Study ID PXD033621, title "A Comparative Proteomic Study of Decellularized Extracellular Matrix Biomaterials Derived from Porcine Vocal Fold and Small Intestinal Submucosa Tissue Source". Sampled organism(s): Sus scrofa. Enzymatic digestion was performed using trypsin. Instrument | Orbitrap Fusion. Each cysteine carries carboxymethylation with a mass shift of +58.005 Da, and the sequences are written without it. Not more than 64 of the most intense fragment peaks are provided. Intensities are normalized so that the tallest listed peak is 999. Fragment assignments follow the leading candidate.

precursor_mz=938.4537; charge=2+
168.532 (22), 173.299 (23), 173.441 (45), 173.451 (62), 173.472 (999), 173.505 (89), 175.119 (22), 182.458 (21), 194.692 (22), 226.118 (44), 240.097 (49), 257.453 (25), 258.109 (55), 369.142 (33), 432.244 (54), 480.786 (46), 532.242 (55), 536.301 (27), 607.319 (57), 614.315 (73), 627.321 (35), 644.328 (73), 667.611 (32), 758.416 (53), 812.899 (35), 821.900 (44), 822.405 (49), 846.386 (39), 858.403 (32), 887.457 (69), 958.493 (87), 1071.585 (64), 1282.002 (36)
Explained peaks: b5 532.24, b7 +LL 758.42, b8 +E 887.46, b9 +A 958.49, b10 +L 1071.59, b6-H2O 627.32
Candidates, best first:
1. TPM(+31.99)GLLLEALGQEQEAGS, 0.35
2. something unlisted, 0.65